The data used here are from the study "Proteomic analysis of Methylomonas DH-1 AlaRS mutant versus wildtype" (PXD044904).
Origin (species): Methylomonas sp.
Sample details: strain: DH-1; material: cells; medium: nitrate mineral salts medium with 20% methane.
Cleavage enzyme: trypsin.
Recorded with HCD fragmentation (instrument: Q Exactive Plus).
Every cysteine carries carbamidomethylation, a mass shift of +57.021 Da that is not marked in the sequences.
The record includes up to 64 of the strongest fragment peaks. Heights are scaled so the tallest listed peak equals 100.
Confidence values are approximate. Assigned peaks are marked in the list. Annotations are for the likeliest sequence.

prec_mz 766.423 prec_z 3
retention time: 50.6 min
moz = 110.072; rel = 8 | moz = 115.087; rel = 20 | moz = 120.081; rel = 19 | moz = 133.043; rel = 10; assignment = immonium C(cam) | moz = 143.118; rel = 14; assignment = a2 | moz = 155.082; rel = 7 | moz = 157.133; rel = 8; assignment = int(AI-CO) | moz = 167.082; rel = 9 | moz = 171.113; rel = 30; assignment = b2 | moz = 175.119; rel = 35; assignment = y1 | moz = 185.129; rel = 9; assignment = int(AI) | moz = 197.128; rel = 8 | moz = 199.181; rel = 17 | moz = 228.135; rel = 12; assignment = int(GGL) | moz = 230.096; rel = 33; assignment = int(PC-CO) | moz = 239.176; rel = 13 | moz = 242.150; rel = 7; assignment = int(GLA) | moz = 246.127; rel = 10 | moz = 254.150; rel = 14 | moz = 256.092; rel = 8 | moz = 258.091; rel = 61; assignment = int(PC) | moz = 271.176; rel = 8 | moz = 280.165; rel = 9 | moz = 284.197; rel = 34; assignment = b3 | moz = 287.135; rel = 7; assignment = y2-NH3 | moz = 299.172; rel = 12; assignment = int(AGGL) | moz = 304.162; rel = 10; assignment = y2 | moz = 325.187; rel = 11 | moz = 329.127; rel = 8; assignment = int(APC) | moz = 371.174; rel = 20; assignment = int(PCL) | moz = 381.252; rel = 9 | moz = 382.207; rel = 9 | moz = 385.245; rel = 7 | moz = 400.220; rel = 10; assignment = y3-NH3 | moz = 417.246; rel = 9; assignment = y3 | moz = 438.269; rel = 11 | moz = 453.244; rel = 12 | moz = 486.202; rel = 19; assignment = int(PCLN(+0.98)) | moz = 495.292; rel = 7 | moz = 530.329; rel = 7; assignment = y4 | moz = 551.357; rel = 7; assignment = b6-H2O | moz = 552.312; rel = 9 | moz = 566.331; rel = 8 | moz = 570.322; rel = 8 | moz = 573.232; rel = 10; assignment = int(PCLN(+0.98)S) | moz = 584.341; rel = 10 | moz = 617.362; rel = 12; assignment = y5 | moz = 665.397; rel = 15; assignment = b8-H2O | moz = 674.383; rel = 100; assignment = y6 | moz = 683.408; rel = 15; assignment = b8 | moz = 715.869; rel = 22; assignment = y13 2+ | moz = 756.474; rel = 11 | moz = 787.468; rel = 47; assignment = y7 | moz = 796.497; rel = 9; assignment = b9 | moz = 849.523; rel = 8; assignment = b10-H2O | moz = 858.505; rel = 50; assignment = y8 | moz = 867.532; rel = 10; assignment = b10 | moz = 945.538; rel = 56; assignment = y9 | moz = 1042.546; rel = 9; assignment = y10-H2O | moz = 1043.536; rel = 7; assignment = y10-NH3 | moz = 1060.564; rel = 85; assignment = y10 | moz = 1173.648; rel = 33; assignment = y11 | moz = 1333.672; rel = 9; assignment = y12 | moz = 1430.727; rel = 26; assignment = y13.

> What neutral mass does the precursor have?
2296.247 Da [(m/z − 1.00728) × 3].

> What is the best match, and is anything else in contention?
{"VAILTAGGLAPCLN(+0.98)SAIGSLIER": "near certain"}

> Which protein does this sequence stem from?
Pyrophosphate--fructose 6-phosphate 1-phosphotransferase (pfp, Q3KSV5, Methylomonas methanica), residues 7 to 29; it is shared, with other genes numbering 1.

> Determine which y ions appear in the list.
y1, y2, y3, y4, y5, y6, y7, y8, y9, y10, y11, y12 and y13.

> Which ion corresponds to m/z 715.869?
m/z 715.869: y13 2+, the last 13 residues (PCLNSAIGSLIER), charge 2+.

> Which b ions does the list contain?
b2, b3, b8, b9 and b10.